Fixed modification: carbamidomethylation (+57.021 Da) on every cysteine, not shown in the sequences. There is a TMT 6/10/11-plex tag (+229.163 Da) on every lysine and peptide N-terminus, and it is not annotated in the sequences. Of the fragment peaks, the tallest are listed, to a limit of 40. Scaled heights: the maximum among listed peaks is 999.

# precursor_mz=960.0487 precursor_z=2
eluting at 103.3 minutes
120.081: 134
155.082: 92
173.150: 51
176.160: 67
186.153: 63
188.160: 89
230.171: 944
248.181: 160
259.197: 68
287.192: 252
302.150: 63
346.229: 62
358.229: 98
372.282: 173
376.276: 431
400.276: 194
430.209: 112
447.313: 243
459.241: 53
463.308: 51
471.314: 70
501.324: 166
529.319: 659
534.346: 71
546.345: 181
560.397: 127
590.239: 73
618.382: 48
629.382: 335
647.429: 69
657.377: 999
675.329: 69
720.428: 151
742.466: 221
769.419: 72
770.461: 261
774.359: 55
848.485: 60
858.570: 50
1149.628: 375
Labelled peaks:
b4+: 657.377
tag ion: 230.171
b3+: 529.319
y1+: 376.276
y8+: 1149.628
a4+: 629.382
b5+: 770.461
b1+: 287.192
y2+: 447.313
a5+: 742.466
b2+: 400.276
a2+: 372.282
a3+: 501.324
y4+: 720.428
imm(F): 120.081
y3+: 560.397
int(PGFQ): 430.209
int(PG): 155.082
int(PGFQC): 590.239
a1+: 259.197
int(PGF): 302.150
y5+: 848.485
Peptide: GLEQIPGFQCLAK (confidence 99%)
Calculated monoisotopic mass: 1918.0752 Da; Protein match: Serine hydrolase RBBP9 (Rbbp9, O88851); Residues: 30-42; Species: Mus musculus; Neutral mass: 1918.083 Da; Stretches of unproven order: P6-F8

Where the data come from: The sample derives from Mus musculus. Conditions of this sample: material: spinal cord, Triton X-100 insoluble fraction; extract: 0.5% Triton X-100 insoluble fraction. Cleaved with trypsin. Instrument = Orbitrap Fusion Lumos.